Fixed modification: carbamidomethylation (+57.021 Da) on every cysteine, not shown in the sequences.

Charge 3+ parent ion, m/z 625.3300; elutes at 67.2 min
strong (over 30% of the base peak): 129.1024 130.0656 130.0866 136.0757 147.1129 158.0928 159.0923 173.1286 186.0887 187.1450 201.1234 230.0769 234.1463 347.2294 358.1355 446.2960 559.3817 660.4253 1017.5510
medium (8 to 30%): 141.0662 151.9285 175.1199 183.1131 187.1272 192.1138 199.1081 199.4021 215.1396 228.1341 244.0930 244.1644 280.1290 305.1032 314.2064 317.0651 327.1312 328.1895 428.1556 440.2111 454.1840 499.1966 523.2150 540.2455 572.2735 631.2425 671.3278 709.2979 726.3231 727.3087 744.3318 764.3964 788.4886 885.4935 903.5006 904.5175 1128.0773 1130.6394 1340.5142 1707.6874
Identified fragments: 147.1129 -> y1 +K, 234.1463 -> y2 +S, 347.2294 -> y3 +L, 446.2960 -> y4 +V, 559.3817 -> y5 +L, 660.4253 -> y6 +T, 788.4886 -> y7 +Q, 903.5006 -> y8 +D, 1017.5510 -> y9 +N, 1130.6394 -> y10 +L, 186.0887 -> b2 +NA, 358.1355 -> b4 +GD, 631.2425 -> b6 +WS, 744.3318 -> b7 +L, 129.1024 -> y1-H2O, 130.0866 -> y1-NH3, 215.1396 -> y4-NH3 2+, 885.4935 -> y8-H2O, 726.3231 -> b7-H2O, 727.3087 -> b7-NH3, 158.0928 -> a2, 173.1286 -> SL-CO internal, 183.1131 -> SL-H2O internal, 201.1234 -> SL internal, 228.1341 -> LN internal, 230.0769 -> ND internal, 244.0930 -> DQ internal, 314.2064 -> SLL internal, 159.0923 -> imm W
Rank 1: NAGDWSLLNDQTLVLSK (99%)
Monoisotopic mass: 1872.9581 Da; Mass error: +5.3 ppm; Share of listed intensity explained: 70%; Bond coverage: 13 of 16; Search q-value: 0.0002; Protein: PCI domain-containing protein (SMACR_04308, A0A8S9A2G9); Stretches of unproven order: N1-A2, G3-D4, W5-S6

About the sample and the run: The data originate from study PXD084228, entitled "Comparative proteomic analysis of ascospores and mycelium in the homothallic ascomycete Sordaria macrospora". Species: Sordaria macrospora. Experimental condition: genotype: wild type; medium: SWG medium. The digest was prepared with trypsin. The measurements used Q Exactive HF as the mass spectrometer and HCD for fragmentation.